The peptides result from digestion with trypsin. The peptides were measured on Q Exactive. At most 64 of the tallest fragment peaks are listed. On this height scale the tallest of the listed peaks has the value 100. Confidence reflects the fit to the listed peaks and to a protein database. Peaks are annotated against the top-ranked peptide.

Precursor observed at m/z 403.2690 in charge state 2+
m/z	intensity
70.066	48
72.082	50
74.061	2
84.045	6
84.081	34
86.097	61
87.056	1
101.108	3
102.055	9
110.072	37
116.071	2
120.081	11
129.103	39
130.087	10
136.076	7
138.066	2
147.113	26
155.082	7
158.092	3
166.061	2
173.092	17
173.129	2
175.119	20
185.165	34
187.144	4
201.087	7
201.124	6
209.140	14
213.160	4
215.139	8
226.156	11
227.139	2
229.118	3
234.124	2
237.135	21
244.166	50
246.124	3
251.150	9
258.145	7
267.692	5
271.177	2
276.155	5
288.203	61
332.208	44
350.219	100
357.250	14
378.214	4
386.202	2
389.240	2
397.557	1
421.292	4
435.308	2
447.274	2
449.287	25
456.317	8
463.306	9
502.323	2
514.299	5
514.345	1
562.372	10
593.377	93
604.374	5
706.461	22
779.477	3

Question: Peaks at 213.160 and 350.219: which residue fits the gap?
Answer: For a gap of 137.059, the match is histidine (H), with residue mass 137.059.

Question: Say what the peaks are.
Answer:
| m/z | ion |
|---|---|
| 147.113 | y1 +K |
| 244.166 | y2 +P |
| 357.250 | y3 +I |
| 456.317 | y4 +V |
| 593.377 | y5 +H |
| 706.461 | y6 +L |
| 213.160 | b2 +VL |
| 350.219 | b3 +H |
| 449.287 | b4 +V |
| 562.372 | b5 +I |
| 129.103 | y1-H2O |
| 130.087 | y1-NH3 |
| 226.156 | y2-H2O |
| 227.139 | y2-NH3 |
| 332.208 | b3-H2O |
| 185.165 | a2 |
| 421.292 | a4 |
| 209.140 | HV-CO internal |
| 237.135 | HV internal |
| 251.150 | LH internal |
| 447.274 | HVIP internal |
| 463.306 | LHVI internal |
| 70.066 | immonium P |
| 72.082 | immonium V |
| 84.081 | immonium K-NH3 |
| 86.097 | immonium L/I |
| 101.108 | immonium K |
| 110.072 | immonium H |

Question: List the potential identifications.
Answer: VLHVIPK (0.99)

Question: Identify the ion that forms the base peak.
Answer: The m/z 350.219 peak is b3, meaning the first 3 residues (VLH), charge 1+.

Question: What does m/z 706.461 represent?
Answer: The peak at m/z 706.461 comes from y6, that is, the last 6 residues (LHVIPK), charge 1+.

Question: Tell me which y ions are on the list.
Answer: y1, y2, y3, y4, y5 and y6.

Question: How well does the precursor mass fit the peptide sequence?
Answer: The computed m/z is 403.2684; the error is therefore +1.6 ppm.